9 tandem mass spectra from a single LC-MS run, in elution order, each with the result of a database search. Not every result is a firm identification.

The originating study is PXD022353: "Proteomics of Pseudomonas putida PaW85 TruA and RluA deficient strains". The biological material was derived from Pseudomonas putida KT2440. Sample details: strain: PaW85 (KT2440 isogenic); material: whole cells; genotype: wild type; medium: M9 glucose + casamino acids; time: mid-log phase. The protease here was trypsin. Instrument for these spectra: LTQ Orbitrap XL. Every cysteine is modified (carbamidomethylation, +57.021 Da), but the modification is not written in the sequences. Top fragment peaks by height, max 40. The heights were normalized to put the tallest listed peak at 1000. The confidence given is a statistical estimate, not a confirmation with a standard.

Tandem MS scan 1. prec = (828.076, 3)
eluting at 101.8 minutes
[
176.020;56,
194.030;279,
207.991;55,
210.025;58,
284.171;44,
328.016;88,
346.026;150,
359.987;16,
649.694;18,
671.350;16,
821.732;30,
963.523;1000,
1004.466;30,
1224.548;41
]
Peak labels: y2 284.171, b5 671.350, parent-NH3 3+ 821.732, y8 1004.466, y10 1224.548
Leading candidate: KYEHIKIESQGYSDEFIEHK at M+2
Conf.: 0.60
Close rivals: something else, probability 0.40

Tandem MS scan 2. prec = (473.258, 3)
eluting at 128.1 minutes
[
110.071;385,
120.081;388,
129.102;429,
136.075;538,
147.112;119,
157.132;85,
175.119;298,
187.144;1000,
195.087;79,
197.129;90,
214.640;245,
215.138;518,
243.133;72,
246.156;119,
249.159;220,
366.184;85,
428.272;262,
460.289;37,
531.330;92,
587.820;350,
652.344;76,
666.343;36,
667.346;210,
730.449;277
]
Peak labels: F immonium 120.081, y1 175.119, y3 2+ 214.640, a2 215.138, b2 243.133, y3 428.272, y10 2+ 587.820, y11 2+ 652.344
Leading candidate: LEGQLSVFDPRR at M+1
Conf.: 0.75
Close rivals: something else, probability 0.25

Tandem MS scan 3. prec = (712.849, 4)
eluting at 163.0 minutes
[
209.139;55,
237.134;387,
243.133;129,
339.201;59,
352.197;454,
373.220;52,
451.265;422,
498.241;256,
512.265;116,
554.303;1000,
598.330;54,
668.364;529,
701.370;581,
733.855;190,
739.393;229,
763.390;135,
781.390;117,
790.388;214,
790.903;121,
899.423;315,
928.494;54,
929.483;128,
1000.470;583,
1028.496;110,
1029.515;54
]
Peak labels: y4 512.265, y6 668.364, y7 739.393, b7 763.390, y8 899.423, y9 1000.470
Leading candidate: ADYSVKVPDGLDSAAASSITCAGVTTYK at M+1
Conf.: 0.60
Close rivals: something else, probability 0.40

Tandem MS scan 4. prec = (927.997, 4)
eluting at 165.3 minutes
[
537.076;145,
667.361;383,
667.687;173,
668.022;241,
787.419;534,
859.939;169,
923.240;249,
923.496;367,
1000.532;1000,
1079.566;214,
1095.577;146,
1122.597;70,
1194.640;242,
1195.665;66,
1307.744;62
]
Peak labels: y18 3+ 667.361, y15 2+ 859.939, parent-NH3 4+ 923.240, parent-NH3 4+ isotope 923.496, y18 2+ 1000.532, y20 2+ 1079.566, b10 1095.577, b11 1194.640, b12 1307.744
Leading candidate: LVMSISDHIVVINQGTPLAHGTPEQIRDNPDVIK at M+2
Conf.: 0.60
Close rivals: something else, probability 0.40

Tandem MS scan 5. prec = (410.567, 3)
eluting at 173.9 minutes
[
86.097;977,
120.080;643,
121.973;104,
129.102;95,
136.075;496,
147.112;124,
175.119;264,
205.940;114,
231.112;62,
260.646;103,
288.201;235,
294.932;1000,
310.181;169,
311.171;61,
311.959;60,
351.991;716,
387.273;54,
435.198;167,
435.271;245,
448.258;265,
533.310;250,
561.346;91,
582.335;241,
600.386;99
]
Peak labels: L/I immonium 86.097, F immonium 120.080, Y immonium 136.075, y1 175.119, y2 288.201, b3 435.198, y3 435.271, y8 2+ 533.310, y4 582.335
Leading candidate: YDRIVFFLR at M+1
Conf.: 0.99
Chemical formula: C60H89N15O13 | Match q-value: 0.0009 | Source protein: Glycosyltransferase (PP_4940, Q88D87) | Residues: 54-62 | Residues whose order the peaks leave open: D2-R3, I4-V5

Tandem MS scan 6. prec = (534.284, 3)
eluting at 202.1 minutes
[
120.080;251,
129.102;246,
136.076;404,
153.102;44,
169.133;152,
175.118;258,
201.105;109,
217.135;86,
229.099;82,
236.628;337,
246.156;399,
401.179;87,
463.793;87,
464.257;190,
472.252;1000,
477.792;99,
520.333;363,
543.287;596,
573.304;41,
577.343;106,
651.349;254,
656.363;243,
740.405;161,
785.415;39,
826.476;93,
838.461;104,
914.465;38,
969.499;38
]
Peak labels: y1 175.118, a2 217.135, y4 2+ 236.628, y2 246.156, y4 472.252, y5 543.287, b5 573.304, y6 656.363, y7 785.415
Leading candidate: LMSQILEEIAPEAR at M+1
Conf.: 0.50
Close rivals: LMSQIIEEIAPEAR at M+1, probability 0.50
The sequence fits with Ile and with Leu.

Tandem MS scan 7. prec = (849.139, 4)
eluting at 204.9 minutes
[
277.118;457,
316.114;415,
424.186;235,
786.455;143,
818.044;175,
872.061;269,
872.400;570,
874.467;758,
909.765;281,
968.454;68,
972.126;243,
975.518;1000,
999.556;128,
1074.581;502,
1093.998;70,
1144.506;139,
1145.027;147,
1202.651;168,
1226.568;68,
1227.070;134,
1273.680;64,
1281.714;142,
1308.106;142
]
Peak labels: b3 316.114, y7 786.455, y23 3+ 872.061, b16 2+ 872.400, y24 3+ 909.765, y17 2+ 968.454, y20 2+ 1093.998
Leading candidate: ADEYSVIYYTGGHGVMYDFADNHALQDLAR at M+2
Conf.: 0.60
Close rivals: something else, probability 0.40

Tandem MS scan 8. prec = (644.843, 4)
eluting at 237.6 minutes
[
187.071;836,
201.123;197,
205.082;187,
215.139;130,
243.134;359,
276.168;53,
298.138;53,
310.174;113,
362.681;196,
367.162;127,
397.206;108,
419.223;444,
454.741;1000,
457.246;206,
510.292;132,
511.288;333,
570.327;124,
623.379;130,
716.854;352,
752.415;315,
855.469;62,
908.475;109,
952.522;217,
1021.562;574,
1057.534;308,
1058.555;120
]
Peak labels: int(SL) 201.123, int(PAE) 298.138, y2 310.174, b6 2+ 362.681, b7 2+ 419.223, b8 2+ 454.741, y3 457.246, b9 2+ 511.288, y4 570.327, y6 855.469, b8 908.475, b9 1021.562, y8 1057.534
Leading candidate: RIDHMALALPAESLDSWVLFYK at M+1
Conf.: 0.90
Chemical formula: C120H183N29O32S | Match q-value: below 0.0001 | Source protein: 3-dehydroshikimate dehydratase (quiC1, Q88JU3) | Residues: 440-461 | Residues whose order the peaks leave open: R1-A6, P10-L14, D15-S16, W17-V18, Y21-K22

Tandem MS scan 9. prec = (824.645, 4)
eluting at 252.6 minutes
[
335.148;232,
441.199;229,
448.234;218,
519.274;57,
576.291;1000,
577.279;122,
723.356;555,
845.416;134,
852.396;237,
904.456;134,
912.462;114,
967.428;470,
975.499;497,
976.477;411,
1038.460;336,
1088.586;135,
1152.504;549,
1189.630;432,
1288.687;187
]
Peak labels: y2 335.148, int(PDID) 441.199, y3 448.234, y4 519.274, y5 576.291, y6 723.356, b9 845.416, y7 852.396, y8 967.428, y9 1038.460, y10 1152.504
Leading candidate: AANAAELFGMPDIDGGLIGGASLNADEFGAICR at M+2
Conf.: 0.90
Chemical formula: C141H221N39O48S2 | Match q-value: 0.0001 | Source protein: Triosephosphate isomerase (tpiA, Q88DV4) | Residues: 215-247 | Residues whose order the peaks leave open: A1-G9, M10-L23, C32-R33